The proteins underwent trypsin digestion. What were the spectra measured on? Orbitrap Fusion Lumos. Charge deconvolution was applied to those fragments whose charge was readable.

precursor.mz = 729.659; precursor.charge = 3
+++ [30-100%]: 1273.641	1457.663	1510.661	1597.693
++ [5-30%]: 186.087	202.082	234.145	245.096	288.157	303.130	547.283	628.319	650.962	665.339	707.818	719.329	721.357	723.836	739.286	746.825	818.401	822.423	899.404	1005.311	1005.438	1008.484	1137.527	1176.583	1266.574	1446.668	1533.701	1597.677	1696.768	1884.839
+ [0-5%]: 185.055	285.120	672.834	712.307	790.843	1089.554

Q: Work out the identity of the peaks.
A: [(822.423, "y7"), (1008.484, "y9 +AD"), (1137.527, "y10 +E"), (1266.574, "y11 +E"), (1510.661, "y13 +PM[Oxidation]"), (1597.693, "y14 +S"), (1696.768, "y15 +V"), (899.404, "y16++ +T"), (1884.839, "y17 +S"), (202.082, "b2 +SN"), (303.130, "b3 +T"), (1446.668, "y13-CH4SO"), (746.825, "y13-H2O++"), (1533.701, "y14-CH4SO"), (790.843, "y14-NH3++"), (185.055, "b2-NH3"), (285.120, "b3-H2O"), (288.157, "int. STV")]

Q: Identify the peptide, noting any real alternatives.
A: SNTSTVSPM[Oxidation]EEADTKETSEK - high

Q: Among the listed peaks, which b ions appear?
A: b2 and b3.

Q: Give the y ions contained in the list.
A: y7, y9, y10, y11, y13, y14, y15, y16 and y17.